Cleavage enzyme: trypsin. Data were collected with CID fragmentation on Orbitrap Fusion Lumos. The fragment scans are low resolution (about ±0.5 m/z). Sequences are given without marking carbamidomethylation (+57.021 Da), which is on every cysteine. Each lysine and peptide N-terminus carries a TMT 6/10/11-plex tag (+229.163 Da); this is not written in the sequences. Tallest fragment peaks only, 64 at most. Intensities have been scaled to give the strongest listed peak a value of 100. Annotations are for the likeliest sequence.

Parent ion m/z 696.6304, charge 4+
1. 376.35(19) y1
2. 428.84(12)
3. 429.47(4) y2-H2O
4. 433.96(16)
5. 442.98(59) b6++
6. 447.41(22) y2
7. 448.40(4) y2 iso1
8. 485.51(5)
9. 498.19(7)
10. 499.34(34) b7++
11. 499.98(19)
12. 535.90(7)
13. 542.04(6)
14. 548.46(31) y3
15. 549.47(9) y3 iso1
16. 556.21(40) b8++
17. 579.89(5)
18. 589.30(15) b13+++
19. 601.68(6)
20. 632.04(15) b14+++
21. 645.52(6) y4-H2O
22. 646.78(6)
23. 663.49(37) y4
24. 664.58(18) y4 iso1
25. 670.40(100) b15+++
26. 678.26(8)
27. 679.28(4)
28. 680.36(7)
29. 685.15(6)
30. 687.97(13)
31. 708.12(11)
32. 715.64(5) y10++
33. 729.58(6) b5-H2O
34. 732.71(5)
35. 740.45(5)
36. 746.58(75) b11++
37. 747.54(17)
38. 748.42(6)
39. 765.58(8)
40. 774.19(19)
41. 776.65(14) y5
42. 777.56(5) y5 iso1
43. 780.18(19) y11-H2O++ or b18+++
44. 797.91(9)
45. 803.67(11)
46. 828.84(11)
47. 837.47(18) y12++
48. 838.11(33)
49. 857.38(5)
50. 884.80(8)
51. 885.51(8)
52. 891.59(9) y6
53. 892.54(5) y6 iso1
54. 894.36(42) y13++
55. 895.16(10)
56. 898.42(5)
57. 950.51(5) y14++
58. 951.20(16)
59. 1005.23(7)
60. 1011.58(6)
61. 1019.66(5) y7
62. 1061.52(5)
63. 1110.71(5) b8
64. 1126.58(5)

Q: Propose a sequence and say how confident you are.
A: IPYGSHIIPFHLCQDLDTAK
Estimated confidence: very high, 99%
Other contenders: none in contention

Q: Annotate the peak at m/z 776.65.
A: Peak at m/z 776.65, assigned y5: the last 5 residues (LDTAK), charge 1+.

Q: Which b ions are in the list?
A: b6, b7, b8, b11, b13, b14 and b15.

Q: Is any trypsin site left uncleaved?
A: None.